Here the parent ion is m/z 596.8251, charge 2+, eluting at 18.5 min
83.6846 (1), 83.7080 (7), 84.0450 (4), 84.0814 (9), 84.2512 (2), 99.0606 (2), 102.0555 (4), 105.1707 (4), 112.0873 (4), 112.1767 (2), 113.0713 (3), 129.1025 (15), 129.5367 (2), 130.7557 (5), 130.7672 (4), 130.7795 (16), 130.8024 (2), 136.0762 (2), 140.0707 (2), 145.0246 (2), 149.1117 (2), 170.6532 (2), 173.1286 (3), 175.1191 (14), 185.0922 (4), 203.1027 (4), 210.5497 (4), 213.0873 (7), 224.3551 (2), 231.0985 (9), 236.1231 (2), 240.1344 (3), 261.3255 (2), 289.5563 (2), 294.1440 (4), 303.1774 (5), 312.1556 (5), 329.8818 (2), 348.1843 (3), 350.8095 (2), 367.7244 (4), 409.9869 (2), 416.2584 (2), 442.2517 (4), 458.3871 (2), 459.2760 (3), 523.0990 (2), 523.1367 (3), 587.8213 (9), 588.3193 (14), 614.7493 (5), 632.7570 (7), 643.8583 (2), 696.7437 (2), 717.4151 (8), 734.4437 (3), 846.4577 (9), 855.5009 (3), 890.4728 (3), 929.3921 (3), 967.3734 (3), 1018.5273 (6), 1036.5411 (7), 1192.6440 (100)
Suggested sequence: ETVEKFRQR (prob. 99%)
PTMs: none; Theoretical neutral mass: 1191.6360 Da; Share of listed intensity explained: 60%; Bonds covered: 5 of 8; Protein match: COMM domain-containing protein 10 (COMMD10, Q9Y6G5); Location: 119-127; Measured neutral mass: 1191.636 Da; Order not fixed by the main ion series: E1-T2, V3-E4, K5-F6
Fragment ions:
m/z 175.1191: y1
m/z 303.1774: y2
m/z 459.2760: y3
m/z 734.4437: y5
m/z 367.7244: y5++
m/z 231.0985: b2
m/z 890.4728: b7
m/z 1018.5273: b8
m/z 442.2517: y3-NH3
m/z 717.4151: y5-NH3
m/z 846.4577: y6-NH3
m/z 213.0873: b2-H2O
m/z 312.1556: b3-H2O
m/z 102.0555: a1
m/z 203.1027: a2
m/z 587.8213: parent-H2O++
m/z 588.3193: parent-NH3++
m/z 1192.6440: parent
m/z 84.0450: imm(E-H2O)
m/z 84.0814: imm(K-NH3)
m/z 112.0873: imm(R-NH3)

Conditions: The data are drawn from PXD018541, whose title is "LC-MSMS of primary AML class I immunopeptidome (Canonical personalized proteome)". Derived from Homo sapiens. Sample details: material: leukemic blasts; clinical group: acute myeloid leukemia; extract: MHC class I peptides. Digestion enzyme: none used. Instrument of acquisition: Q Exactive HF.